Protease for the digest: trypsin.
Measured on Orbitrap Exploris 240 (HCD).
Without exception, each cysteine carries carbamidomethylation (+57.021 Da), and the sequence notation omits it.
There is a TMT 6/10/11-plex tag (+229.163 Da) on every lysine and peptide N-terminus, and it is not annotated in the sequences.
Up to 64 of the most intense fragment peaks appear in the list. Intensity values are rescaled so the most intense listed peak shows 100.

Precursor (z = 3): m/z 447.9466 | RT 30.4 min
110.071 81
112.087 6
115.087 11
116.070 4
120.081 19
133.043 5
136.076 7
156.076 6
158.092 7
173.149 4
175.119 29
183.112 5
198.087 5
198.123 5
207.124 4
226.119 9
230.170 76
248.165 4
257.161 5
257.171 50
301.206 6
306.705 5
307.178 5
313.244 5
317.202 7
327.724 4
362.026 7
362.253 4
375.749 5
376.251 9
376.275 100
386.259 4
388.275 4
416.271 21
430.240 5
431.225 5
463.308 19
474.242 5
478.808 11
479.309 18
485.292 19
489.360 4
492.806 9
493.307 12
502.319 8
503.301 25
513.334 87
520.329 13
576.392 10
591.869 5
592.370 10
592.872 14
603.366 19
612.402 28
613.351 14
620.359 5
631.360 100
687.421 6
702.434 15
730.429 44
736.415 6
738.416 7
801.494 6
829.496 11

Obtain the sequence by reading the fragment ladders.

With a charge of 3+, the precursor at m/z 447.9466 amounts to 1340.818 Da as a neutral molecule.

y ladder (C-terminus first), start = water + proton (19.018):
y1 376.275: +357.257 = K(+229.16)
y2 513.334: +137.059 = H
y3 612.402: +99.068 = V
Step from the final y ion to the whole peptide (MH+): 729.42 = an unassigned stretch

Starting from a proton (1.007), the b series reads from the N-terminus:
b1 317.202: +316.195 = S with the terminal +229.16
b2 416.271: +99.069 = V
b3 503.301: +87.030 = S
b4 631.360: +128.059 = Q
b5 730.429: +99.069 = V
b6 829.496: +99.067 = V
The last b ion falls 494.32 short of MH+ minus water, which corresponds to possibly H + K(+229.16)

Peptide: SVSQVVHK | calculated mass: 1340.818 Da.

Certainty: 99%
Fragment assignments: 376.275 (y1 +K); 513.334 (y2 +H); 257.171 (y2^2); 612.402 (y3 +V); 306.705 (y3^2); 317.202 (b1 +S); 416.271 (b2 +V); 503.301 (b3 +S); 631.360 (b4 +Q); 730.429 (b5 +V); 829.496 (b6 +V); 485.292 (b3-H2O); 613.351 (b4-H2O); 388.275 (a2); 603.366 (a4); 702.434 (a5); 110.071 (H immonium); 230.170 (whole tag)